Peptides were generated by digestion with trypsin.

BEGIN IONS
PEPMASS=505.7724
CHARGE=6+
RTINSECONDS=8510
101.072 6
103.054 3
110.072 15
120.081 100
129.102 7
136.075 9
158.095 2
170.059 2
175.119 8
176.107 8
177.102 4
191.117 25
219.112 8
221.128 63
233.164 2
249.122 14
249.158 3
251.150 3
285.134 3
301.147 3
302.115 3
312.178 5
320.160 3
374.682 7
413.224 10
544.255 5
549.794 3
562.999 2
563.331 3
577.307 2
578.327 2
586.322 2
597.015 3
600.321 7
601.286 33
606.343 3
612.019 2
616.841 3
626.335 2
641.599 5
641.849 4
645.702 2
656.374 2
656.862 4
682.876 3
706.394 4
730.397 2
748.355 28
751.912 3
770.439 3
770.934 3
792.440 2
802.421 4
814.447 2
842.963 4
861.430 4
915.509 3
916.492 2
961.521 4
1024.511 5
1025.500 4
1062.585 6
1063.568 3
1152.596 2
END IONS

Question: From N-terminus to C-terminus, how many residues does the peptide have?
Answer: It contains 25 residues.

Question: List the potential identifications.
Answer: TFAFTGPNRYLLFHLVKYIFGMTHR (prob. 99%)

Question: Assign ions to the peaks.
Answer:
imm H: 110.072
imm F: 120.081
imm Y: 136.075
y1-NH3: 158.095
y1: 175.119
int. FA-CO: 191.117
int. FA: 219.112
a2: 221.128
b2: 249.122
int. HL: 251.150
int. FH: 285.134
y5(2+): 301.147
y2: 312.178
b3: 320.160
y6(2+): 374.682
y3: 413.224
y5: 601.286
y10(2+): 626.335
y11(2+): 682.876
y6: 748.355
y7: 861.430
y8: 1024.511
y9: 1152.596

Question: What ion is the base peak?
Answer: m/z 120.081, ion imm F, the immonium ion of phenylalanine.

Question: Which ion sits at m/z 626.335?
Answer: The peak at m/z 626.335 belongs to y10(2+), i.e. the last 10 residues (VKYIFGMTHR), charge 2+.